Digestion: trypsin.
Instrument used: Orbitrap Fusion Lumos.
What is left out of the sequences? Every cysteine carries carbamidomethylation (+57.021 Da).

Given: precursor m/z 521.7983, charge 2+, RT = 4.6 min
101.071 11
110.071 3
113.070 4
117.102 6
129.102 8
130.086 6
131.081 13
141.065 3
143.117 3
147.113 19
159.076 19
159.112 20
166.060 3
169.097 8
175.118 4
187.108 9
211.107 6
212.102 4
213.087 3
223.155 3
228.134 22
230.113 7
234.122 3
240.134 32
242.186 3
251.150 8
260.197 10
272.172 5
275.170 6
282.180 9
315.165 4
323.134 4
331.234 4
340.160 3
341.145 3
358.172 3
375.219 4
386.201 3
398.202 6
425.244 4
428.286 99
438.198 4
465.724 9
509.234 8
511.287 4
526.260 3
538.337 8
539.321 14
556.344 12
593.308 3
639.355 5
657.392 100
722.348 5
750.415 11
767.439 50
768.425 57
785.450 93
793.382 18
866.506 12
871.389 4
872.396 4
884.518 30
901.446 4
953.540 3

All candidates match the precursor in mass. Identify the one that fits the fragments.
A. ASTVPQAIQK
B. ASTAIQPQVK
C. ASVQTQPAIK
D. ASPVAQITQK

C, sequence ASVQTQPAIK. The b and y ions that match come to 5 for A, 3 for B, 10 for C and 5 for D.

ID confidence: high, 99%
Fragment matches: Imm-Q 101.071, y1-H2O 129.102, y1-NH3 130.086, a2 131.081, b2-H2O 141.065, y1 147.113, b2 159.076, internal-SV-CO 159.112, internal-PA 169.097, internal-SV 187.108, internal-QT-H2O 212.102, internal-VQ 228.134, internal-QT 230.113, b3-H2O 240.134, y2-H2O 242.186, y2 260.197, internal-PAI 282.180, internal-SVQ 315.165, y3 331.234, internal-QTQ-H2O 340.160, internal-QTQ 358.172, b4 386.201, internal-TQPA 398.202, y4 428.286, y5-NH3 539.321, y5 556.344, y6 657.392, y7-H2O 767.439, y7-NH3 768.425, y7 785.450, y8-H2O 866.506, y8 884.518, y9-H2O 953.540